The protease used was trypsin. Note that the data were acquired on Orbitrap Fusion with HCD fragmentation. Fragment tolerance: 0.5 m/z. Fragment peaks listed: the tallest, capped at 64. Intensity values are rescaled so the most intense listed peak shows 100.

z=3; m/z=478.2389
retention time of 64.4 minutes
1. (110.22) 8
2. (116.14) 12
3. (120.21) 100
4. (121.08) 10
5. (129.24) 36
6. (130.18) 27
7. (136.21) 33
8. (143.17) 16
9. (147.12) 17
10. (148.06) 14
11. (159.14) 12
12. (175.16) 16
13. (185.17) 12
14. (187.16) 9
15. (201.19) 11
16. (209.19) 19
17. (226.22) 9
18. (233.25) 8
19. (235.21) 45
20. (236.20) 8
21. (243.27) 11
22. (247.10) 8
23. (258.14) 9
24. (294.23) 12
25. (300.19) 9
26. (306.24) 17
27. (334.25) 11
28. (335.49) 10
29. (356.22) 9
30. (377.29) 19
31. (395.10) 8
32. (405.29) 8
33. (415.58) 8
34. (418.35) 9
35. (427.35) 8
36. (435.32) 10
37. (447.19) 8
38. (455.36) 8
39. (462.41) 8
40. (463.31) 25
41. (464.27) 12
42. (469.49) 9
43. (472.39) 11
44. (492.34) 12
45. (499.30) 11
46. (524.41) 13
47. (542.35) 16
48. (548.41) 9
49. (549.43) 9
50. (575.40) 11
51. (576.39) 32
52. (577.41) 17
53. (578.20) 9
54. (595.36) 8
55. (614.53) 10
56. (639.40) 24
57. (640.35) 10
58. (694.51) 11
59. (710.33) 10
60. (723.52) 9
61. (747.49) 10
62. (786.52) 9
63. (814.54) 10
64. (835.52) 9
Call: NKGYLFAPHAWE (almost certain)
Formula: C69H93N17O17 | Precursor error: +0.9 ppm | Bond coverage: 9 of 11 | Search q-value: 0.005 | Precursor neutral mass: 1431.695 Da
Annotation: imm(H) = 110.22, imm(F) = 120.21, imm(Y) = 136.21, imm(W) = 159.14, b2-NH3 = 226.22, b2 = 243.27, b3 = 300.19, y2 = 334.25, y3 = 405.29, a4 = 435.32, b4 = 463.31, y4 = 542.35, a5 = 548.41, b5 = 576.39, y5 = 639.40, y5 isotope = 640.35, y6 = 710.33, b6 = 723.52